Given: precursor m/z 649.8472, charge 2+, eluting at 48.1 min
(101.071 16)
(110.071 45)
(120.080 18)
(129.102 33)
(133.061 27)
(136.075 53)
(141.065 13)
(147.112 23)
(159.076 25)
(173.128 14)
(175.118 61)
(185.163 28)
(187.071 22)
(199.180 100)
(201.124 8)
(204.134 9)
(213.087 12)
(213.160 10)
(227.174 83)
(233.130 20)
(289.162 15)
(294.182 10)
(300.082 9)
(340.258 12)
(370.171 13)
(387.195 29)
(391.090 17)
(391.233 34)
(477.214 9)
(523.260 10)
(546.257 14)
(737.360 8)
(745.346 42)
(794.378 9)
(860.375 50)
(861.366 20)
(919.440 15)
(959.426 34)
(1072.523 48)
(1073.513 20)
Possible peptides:
1. LILVDTQEPDR | 0.99
PTMs: none | Calculated mass: 1297.6878 Da | Intensity explained: 48% | Cleavages seen: 6 of 10 | Protein match: CBS domain-containing protein (NITMOv2_1028, A0A0K2G9D0) | Location: 65-75 | Neutral mass: 1297.680 Da | Order not shown by the fragments: T6-E8, P9-D10
Peak assignments: 101.07 is imm. Q, 175.12 is y1, 185.16 is int(LV-CO), 199.18 is a2, 213.09 is int(PD), 213.16 is int(LV), 227.17 is b2, 340.26 is b3, 370.17 is y3-NH3, 387.20 is y3, 745.35 is y6, 860.38 is y7, 1072.52 is y9

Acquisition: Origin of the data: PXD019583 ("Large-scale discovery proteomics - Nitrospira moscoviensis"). organism=Nitrospira moscoviensis. Sample details: run type: fraction series; strain: M-1; genome: NZ_CP011801.1; material: cells; medium: NOB mineral salts medium with nitrite; setting: membrane bioreactor, steady state; extract: soluble protein fraction, high pH reversed-phase fractionated; fraction: high pH fraction 3. Protease used: trypsin. Acquisition instrument: Q Exactive.